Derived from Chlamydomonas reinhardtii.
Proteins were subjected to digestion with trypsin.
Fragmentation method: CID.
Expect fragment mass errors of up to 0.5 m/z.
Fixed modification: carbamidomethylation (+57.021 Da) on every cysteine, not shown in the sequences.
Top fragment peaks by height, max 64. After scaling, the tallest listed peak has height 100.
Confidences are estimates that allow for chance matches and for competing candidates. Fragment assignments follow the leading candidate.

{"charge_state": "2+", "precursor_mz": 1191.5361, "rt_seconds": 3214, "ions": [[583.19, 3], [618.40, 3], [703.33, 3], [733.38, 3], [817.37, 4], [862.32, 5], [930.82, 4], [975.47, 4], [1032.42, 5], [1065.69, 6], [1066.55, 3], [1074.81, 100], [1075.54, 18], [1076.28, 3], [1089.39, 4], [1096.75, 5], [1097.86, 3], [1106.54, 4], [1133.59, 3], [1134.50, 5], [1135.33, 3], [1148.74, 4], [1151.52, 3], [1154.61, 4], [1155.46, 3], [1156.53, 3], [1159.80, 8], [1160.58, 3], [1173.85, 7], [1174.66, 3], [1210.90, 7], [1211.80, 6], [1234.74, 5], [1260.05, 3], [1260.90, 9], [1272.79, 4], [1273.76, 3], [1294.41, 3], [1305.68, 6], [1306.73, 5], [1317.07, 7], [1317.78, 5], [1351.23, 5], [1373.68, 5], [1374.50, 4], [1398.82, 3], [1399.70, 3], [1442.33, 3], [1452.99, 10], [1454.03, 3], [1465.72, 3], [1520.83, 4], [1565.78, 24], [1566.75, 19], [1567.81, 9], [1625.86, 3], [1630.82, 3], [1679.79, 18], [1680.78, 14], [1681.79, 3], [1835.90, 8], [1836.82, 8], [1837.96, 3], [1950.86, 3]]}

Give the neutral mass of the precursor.
Using (m/z − 1.00728) × 2, the mass is 2381.058 Da.

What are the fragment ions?
618.40 y6, 703.33 b8, 733.38 y7, 817.37 b9, 862.32 y8, 975.47 y9, 1074.81 y21^2, 1106.54 y10, 1234.74 y11, 1305.68 y12, 1306.73 y12+i, 1520.83 b15, 1565.78 y14, 1566.75 y14+i, 1679.79 y15, 1680.78 y15+i, 1950.86 b19

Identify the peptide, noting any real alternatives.
SM[Oxidation]PGSAGVNPYAQMIEDADGLDK [high]

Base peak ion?
Peak m/z 1074.81 -> y21^2: the last 21 residues (PGSAGVNPYAQMIEDADGLDK), charge 2+.

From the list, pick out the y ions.
y6, y7, y8, y9, y10, y11, y12, y14, y15 and y21.

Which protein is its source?
Importin subunit alpha (CHLRE_04g215850v5, A8J9Q1), residues 449 to 471.